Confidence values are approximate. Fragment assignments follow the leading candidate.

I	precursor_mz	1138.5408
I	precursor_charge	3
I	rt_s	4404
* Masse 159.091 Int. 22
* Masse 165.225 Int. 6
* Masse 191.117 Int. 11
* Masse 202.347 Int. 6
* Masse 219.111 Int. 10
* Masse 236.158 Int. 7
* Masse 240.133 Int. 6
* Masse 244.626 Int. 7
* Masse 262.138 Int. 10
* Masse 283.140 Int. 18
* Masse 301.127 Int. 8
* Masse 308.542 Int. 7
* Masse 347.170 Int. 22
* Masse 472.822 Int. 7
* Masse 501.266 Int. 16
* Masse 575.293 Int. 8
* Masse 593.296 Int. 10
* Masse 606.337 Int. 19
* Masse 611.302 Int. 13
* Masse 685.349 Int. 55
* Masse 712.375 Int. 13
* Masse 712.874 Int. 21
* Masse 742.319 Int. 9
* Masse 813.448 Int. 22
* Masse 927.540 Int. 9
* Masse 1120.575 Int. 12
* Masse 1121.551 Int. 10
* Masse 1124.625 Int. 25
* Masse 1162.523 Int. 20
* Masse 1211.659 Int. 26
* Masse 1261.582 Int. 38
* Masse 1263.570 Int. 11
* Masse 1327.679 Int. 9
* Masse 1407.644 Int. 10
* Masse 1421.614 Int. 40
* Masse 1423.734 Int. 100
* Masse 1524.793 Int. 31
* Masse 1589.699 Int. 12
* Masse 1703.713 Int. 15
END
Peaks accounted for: 1423.734 -> y14, 685.349 -> y7, 1421.614 -> b12, 1261.582 -> b11, 1524.793 -> y15, 1211.659 -> y12, 1124.625 -> y11, 347.170 -> b3, 813.448 -> y8, 159.091 -> imm W, 712.874 -> y14++ iso1, 1162.523 -> b10, 606.337 -> y12++, 283.140 -> internal PAN, 501.266 -> y5, 712.375 -> y14++, 611.302 -> internal PDSPTI, 1589.699 -> b14, 191.117 -> a2, 219.111 -> b2, 262.138 -> y2, 301.127 -> internal NW, 240.133 -> internal PAA
Proposed sequence: AFQYVETHGEVC(cam)PANWTPDSPTIKPSPAAS(fo)K
Probability: 40%
Neutral mass: 3412.601 Da

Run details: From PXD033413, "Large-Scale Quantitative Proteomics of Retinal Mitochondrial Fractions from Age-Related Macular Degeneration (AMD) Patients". Sample species: Homo sapiens. Sample details: material: retinal pigment epithelium, organelle-enriched fraction; clinical group: early AMD (Minnesota Grading System stage 2). Peptides were produced with trypsin as the protease. These spectra were measured on Orbitrap Fusion Lumos.